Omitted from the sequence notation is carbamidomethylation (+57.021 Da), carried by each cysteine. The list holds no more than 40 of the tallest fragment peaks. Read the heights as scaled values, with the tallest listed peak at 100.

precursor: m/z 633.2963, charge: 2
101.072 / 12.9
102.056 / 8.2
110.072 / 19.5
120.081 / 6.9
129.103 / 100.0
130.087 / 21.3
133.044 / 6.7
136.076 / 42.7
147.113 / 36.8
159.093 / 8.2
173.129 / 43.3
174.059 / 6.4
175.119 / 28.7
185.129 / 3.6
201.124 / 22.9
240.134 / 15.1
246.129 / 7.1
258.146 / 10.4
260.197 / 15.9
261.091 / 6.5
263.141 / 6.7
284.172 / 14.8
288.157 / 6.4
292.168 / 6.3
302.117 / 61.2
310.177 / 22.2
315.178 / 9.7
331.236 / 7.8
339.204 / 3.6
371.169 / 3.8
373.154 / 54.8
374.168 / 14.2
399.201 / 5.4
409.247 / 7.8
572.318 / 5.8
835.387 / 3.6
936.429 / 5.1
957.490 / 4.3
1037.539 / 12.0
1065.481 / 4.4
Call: SLETCLYDHK, probability 0.99
Formula: C54H84N14O19S | Calculated mass: 1264.5758 Da | Explained intensity: 49% | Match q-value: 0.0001 | Taxon: Ovis aries | Measured neutral mass: 1264.578 Da | Residues whose order the peaks leave open: S1-L2, C5-Y7
Assigned peaks:
  147.113 y1
  284.172 y2
  399.201 y3
  835.387 y6
  936.429 y7
  1065.481 y8
  201.124 b2
  129.103 y1-18
  130.087 y1-17
  173.129 a2
  102.056 Imm-E
  110.072 Imm-H
  133.044 Imm-C(cam)
  136.076 Imm-Y

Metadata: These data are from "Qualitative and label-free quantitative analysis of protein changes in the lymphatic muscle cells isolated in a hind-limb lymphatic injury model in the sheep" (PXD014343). The biological material was derived from Ovis aries. Sample details: material: primary lymphatic muscle cells (cultured); medium: DMEM high glucose with 10% fetal bovine serum; pooling: cells pooled from three sheep by leg of origin. Enzymatic digestion was performed using trypsin. Data were collected on Q Exactive.